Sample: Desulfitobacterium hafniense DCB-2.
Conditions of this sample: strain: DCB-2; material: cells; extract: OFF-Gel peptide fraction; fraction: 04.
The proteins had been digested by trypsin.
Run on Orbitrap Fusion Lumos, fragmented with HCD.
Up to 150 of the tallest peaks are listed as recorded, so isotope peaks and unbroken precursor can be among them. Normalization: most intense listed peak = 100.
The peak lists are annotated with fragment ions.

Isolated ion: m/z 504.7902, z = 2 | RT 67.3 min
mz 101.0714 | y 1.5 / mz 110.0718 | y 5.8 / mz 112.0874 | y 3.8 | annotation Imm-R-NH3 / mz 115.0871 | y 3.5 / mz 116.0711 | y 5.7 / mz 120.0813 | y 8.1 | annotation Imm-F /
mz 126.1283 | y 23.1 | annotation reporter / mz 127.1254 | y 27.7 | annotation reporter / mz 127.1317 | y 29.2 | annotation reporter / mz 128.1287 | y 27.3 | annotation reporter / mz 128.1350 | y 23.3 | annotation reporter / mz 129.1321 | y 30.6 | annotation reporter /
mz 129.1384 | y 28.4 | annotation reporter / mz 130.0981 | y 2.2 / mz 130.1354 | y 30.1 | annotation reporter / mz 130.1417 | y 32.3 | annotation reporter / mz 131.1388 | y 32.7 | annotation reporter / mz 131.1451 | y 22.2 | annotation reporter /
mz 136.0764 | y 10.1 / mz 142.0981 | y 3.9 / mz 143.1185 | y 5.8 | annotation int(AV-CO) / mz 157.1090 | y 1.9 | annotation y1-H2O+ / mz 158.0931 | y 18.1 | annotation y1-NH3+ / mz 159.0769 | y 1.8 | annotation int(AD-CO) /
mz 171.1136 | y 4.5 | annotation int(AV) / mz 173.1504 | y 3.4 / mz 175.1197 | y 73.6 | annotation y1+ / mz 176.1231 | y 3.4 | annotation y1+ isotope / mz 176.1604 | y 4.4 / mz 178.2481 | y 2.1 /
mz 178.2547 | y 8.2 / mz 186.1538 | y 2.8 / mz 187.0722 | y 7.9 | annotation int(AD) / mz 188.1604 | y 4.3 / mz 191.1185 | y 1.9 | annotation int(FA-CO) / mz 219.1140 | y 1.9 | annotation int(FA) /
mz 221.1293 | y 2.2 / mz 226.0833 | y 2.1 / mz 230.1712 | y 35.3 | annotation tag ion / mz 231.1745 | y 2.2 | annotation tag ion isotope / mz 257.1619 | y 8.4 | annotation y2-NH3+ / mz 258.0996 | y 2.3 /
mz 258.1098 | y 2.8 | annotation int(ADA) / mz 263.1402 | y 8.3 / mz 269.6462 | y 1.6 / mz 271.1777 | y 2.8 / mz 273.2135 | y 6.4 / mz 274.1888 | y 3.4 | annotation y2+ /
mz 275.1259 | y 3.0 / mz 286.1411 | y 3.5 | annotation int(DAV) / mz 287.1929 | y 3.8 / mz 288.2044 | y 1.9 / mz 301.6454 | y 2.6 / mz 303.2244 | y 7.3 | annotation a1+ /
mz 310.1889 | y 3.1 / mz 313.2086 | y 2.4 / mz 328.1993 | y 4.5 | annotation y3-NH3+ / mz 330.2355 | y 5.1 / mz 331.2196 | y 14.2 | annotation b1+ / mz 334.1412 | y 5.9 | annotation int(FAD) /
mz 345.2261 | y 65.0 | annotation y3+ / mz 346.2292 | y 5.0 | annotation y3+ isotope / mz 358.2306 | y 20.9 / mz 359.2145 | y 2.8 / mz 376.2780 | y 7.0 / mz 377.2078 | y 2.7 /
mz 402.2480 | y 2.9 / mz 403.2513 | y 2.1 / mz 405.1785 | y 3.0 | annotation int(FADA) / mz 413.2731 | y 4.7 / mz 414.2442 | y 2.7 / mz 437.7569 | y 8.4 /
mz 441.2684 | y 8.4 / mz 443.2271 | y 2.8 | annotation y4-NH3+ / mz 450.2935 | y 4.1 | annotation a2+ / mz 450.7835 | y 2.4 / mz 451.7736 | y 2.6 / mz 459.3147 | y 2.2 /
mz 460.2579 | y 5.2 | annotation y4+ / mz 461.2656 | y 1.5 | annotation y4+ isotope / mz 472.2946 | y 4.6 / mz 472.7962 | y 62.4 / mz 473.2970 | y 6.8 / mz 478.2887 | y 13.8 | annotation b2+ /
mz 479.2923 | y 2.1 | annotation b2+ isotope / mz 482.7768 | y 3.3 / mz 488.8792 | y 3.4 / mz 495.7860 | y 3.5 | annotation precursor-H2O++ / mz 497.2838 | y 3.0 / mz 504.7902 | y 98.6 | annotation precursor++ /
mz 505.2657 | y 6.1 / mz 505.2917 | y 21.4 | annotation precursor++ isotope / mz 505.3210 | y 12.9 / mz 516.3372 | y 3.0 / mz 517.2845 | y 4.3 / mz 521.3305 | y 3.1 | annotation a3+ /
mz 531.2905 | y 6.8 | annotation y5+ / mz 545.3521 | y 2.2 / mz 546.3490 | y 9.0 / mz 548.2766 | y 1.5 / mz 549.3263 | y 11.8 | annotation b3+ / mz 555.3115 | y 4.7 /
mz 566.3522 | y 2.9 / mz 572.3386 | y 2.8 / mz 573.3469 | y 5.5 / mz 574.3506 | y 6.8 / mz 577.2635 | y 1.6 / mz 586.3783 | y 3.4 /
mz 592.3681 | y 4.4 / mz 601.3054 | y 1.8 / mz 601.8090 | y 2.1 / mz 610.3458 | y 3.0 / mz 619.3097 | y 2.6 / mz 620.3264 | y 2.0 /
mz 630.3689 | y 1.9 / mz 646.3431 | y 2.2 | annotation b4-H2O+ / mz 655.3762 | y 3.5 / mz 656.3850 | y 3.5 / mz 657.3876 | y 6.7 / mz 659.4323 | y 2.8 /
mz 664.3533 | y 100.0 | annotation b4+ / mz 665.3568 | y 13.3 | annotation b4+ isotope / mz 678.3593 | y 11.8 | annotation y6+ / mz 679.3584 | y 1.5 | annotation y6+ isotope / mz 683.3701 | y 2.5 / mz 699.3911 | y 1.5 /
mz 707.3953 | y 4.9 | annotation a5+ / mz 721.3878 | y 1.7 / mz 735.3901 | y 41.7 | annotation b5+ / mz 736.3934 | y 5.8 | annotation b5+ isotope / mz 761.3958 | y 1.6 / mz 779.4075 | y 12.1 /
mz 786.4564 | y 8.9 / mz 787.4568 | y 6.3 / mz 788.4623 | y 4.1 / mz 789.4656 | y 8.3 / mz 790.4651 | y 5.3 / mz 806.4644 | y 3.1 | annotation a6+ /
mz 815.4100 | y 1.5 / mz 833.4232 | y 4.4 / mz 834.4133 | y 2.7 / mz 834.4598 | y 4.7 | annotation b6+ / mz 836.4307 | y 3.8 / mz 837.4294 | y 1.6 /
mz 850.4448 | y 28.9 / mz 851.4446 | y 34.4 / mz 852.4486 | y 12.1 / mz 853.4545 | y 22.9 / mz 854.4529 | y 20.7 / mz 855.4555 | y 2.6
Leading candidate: [+229.1629]-TFADAVR
ID confidence: 99%
Modifications: a TMT 6/10/11-plex tag on the N-terminus | Calculated mass: 1007.5603 Da | Error: +5.5 ppm | Share of listed intensity explained: 64% | Backbone bonds with an ion: 6 of 6 | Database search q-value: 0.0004 | Taxon: Desulfitobacterium hafniense | Precursor neutral mass: 1007.566 Da | Order not shown by the fragments: none